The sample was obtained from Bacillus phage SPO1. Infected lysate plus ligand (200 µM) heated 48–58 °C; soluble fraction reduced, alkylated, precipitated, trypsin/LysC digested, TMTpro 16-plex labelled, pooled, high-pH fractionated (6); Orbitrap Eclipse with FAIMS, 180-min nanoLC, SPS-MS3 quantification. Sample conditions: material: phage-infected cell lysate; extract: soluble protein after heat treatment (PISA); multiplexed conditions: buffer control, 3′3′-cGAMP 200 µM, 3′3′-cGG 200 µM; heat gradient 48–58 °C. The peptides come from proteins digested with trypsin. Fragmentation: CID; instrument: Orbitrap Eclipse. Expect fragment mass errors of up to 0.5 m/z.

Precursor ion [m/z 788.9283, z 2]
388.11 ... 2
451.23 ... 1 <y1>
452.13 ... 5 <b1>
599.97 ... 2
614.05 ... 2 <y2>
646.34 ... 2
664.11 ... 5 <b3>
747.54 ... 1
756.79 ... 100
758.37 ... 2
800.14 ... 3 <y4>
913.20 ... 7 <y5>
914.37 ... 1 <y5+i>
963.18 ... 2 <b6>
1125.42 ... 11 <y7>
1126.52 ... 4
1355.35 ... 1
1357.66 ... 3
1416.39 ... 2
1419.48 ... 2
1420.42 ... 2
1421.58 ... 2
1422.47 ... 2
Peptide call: [+304.2071]-M[+15.9949]PDIGEYK[+304.2071] [secure, 99%]
Modifications: a TMTpro tag on the N-terminus, oxidation on M1 and a TMTpro tag on K8 | Formula: C58[13C]14H115N11[15N]4O21S | Calculated mass: 1575.8464 Da | Intensity explained: 23% | Bond coverage: 5 of 7 | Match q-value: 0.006 | Order taken from the database: P2-D3, G5-E6